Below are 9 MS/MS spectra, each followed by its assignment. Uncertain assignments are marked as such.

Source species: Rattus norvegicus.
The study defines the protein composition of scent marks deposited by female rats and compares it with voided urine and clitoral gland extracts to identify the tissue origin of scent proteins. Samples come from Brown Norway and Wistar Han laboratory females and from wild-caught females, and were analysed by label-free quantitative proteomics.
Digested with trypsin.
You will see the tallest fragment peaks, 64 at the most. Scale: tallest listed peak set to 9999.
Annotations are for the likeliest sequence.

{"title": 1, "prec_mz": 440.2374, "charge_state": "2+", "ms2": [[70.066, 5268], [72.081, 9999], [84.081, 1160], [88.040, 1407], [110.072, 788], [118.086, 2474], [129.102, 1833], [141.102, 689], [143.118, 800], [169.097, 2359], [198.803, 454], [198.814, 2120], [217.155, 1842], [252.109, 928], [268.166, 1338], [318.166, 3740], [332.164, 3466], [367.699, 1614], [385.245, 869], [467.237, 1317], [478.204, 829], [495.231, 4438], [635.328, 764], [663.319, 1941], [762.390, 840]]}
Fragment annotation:
mz,ion
118.086,y1
217.155,y2
385.245,y4
495.231,b4
663.319,b6
332.164,b6 2+
762.390,b7
478.204,b4-NH3
88.040,a1
467.237,a4
635.328,a6
141.102,int PA-CO
169.097,int PA
252.109,int NH
268.166,int PAV
70.066,P immonium
72.081,V immonium
84.081,K-NH3 immonium
110.072,H immonium
Suggested sequence: DKNHPAVV (confidence 0.50)
Observed mass: 878.460 Da

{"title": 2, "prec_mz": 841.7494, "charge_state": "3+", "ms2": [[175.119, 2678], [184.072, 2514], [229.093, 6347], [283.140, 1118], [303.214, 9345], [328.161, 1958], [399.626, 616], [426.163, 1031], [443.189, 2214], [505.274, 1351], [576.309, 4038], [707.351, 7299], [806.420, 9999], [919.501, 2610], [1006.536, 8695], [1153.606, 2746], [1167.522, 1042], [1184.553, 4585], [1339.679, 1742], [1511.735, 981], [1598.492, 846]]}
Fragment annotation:
mz,ion
175.119,y1
303.214,y2
505.274,y4
576.309,y5
707.351,y6
806.420,y7
919.501,y8
1006.536,y9
1153.606,y10
1339.679,y11
1511.735,y13
229.093,b2
328.161,b3
443.189,b4
1184.553,b11
426.163,b4-NH3
1167.522,b11-NH3
Suggested sequence: (cam)-GNVDVDKLNGDWFSIVMASDKR (confidence 0.75)
Observed mass: 2522.226 Da

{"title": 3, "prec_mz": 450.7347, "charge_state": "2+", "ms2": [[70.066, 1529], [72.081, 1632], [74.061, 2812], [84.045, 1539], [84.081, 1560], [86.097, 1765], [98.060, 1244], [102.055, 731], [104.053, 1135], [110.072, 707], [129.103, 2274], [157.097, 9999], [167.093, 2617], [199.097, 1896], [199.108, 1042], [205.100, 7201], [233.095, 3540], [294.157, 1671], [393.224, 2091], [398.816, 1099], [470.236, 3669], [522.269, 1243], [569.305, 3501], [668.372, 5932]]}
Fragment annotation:
mz,ion
470.236,y3
569.305,y4
668.372,y5
233.095,b2
129.103,y1-H2O
74.061,a1
205.100,a2
294.157,int VH(cam)
393.224,int VVH(cam)
522.269,int VVH(cam)E
72.081,V immonium
84.045,E-H2O immonium
84.081,K-NH3 immonium
102.055,E immonium
104.053,M immonium
110.072,H immonium
Suggested sequence: TMVVH(cam)EK (confidence 0.50) or TMVVHE(cam)K (confidence 0.15)
Observed mass: 899.455 Da

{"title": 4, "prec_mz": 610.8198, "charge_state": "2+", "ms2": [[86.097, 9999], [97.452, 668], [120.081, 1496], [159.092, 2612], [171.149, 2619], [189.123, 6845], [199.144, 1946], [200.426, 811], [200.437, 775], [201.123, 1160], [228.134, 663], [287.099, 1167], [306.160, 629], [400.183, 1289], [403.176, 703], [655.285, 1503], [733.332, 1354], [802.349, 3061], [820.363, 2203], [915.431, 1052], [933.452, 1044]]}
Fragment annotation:
mz,ion
189.123,y2
228.134,b2
400.183,b4
733.332,b6
820.363,b7
933.452,b8
802.349,b7-H2O
915.431,b8-H2O
171.149,int VV-CO
199.144,int VV
201.123,int SI
287.099,int NGD
86.097,L/I immonium
120.081,F immonium
159.092,W immonium
Suggested sequence: LNGDWFSIVVA (confidence 0.99)
Precursor mass error: +1.1 ppm
Matched intensity: 88%
Observed mass: 1219.625 Da
Termini: one end was not made by the enzyme

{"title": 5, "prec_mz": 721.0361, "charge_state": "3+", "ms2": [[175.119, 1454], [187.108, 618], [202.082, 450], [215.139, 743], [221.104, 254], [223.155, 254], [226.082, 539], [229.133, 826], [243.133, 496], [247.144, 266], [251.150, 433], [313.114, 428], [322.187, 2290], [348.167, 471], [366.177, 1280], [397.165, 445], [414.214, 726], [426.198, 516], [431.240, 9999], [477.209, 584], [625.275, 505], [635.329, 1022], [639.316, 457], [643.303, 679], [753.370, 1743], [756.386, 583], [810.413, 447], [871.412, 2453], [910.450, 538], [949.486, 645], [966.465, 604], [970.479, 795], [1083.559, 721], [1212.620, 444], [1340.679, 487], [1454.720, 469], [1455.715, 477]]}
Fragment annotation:
mz,ion
431.240,y3
635.329,y5
949.486,y8
247.144,b2
643.303,b5
756.386,b6
871.412,b7
970.479,b8
1083.559,b9
414.214,y3-NH3
229.133,b2-H2O
202.082,int NS
215.139,int LE-CO
223.155,int HI-CO
243.133,int LE
251.150,int HI
366.177,int HID
397.165,int MQH
Suggested sequence: VFMQHIDVLENSLGFKFH (confidence 0.99)
Precursor mass error: +1.8 ppm
Matched intensity: 63%
Organism: Rattus norvegicus
Observed mass: 2160.086 Da
Termini: one end was not made by the enzyme

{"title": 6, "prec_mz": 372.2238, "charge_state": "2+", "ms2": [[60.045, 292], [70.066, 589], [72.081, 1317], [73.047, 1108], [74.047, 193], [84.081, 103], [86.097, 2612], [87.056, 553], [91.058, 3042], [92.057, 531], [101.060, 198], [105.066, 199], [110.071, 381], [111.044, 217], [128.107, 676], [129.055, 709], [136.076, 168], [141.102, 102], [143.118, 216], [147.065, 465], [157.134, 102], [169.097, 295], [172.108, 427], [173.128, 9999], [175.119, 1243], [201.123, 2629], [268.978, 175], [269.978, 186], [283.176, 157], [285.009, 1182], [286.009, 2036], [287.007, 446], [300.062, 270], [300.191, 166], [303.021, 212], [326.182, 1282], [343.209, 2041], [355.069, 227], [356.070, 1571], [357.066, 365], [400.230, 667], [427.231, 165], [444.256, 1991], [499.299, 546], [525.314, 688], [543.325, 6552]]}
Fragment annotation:
mz,ion
175.119,y1
343.209,y3
444.256,y4
543.325,y5
201.123,b2
300.191,b3
326.182,y3-NH3
427.231,y4-NH3
525.314,y5-H2O
60.045,a1
173.128,a2
141.102,int PA-CO
169.097,int PA
70.066,P immonium
72.081,V immonium
86.097,L/I immonium
Suggested sequence: SIVTPAR (confidence 0.90)
Precursor mass error: -0.9 ppm
Matched intensity: 65%
Observed mass: 742.433 Da
Termini: one end was not made by the enzyme

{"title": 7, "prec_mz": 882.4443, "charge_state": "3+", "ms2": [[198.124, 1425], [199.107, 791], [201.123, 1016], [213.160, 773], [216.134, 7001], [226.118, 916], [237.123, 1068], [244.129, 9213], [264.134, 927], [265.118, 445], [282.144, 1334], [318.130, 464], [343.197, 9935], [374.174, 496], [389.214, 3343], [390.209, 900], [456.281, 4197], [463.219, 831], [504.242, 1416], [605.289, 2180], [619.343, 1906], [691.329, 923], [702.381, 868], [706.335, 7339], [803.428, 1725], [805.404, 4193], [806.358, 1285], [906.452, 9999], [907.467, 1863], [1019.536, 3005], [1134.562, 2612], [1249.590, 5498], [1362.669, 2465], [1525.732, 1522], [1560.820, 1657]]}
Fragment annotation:
mz,ion
389.214,y3
504.242,y4
605.289,y5
706.335,y6
805.404,y7
906.452,y8
1134.562,y10
1249.590,y11
1362.669,y12
1525.732,y13
244.129,b2
343.197,b3
456.281,b4
619.343,b5
1019.536,b9
226.118,b2-H2O
702.381,b6-H2O
803.428,b7-H2O
216.134,a2
199.107,int TP
201.123,int TV
213.160,int VL
237.123,int YT-CO
265.118,int YT
318.130,int TTD
463.219,int YTTP
691.329,int PTTYID
Suggested sequence: (cam)-SVVLYTTPTTYIDDITVTTDVDR (confidence 0.75)
Observed mass: 2644.311 Da

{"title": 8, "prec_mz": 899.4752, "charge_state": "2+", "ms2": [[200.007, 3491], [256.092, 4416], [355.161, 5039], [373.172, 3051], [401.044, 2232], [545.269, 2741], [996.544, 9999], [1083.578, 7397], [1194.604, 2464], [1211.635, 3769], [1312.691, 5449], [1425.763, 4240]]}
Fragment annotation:
mz,ion
545.269,y5
996.544,y10
1211.635,y12
1312.691,y13
1425.763,y14
373.172,b4
1083.578,b11
1194.604,y12-NH3
256.092,b3-H2O
355.161,b4-H2O
Suggested sequence: GDTVLTQSPALAVSPGER (confidence 0.90)
Precursor mass error: +5.0 ppm
Matched intensity: 89%
Observed mass: 1796.936 Da
Termini: one end was not made by the enzyme

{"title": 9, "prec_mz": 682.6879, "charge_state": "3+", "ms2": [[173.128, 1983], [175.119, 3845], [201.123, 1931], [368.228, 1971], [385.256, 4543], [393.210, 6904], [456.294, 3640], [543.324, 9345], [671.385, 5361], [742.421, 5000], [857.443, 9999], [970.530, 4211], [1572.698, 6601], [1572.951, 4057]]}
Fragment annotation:
mz,ion
175.119,y1
385.256,y3
456.294,y4
543.324,y5
671.385,y6
742.421,y7
857.443,y8
970.530,y9
201.123,b2
368.228,y3-NH3
173.128,a2
Suggested sequence: SLAM(ox)AASDISLLDAQSAPLR (confidence 0.90)
Precursor mass error: -2.2 ppm
Matched intensity: 75%
Organism: Bos taurus
Observed mass: 2045.042 Da
Termini: one end was not made by the enzyme